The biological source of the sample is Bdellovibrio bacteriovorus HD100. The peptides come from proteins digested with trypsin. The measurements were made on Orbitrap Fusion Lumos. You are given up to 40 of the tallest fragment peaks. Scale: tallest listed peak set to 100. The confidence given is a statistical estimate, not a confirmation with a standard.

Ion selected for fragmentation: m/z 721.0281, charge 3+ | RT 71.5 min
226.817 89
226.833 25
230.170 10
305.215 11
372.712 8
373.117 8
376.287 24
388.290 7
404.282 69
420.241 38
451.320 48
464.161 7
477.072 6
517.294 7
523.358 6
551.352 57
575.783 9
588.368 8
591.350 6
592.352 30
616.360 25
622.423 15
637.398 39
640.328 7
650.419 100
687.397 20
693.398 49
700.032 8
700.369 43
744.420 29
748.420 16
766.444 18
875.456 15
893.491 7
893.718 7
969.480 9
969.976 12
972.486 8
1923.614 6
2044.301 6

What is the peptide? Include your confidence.
[+304.2071]-DPVAGMQM[+15.9949]NMEWK[+304.2071] [probable]; or [+304.2071]-DPVAGMQMNM[+15.9949]EWK[+304.2071] [unlikely]

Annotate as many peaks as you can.
451.320 y1 | 637.398 y2 | 420.241 b1 | 744.420 b5 | 616.360 b3 | 687.397 b4 | 766.444 y3 | 875.456 b6 | 305.215 whole tag | 588.368 a3 | 464.161 int GMQM[+15.9949] | 517.294 b2

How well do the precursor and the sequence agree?
theoretical_mz=721.0294; error=-1.8 ppm.

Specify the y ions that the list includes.
y1, y2 and y3.

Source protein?
Uncharacterized protein (Bd1103, Q6MNX4), residues 208 to 220.

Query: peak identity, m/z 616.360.
m/z 616.360 represents b3, namely the first 3 residues (DPV), charge 1+.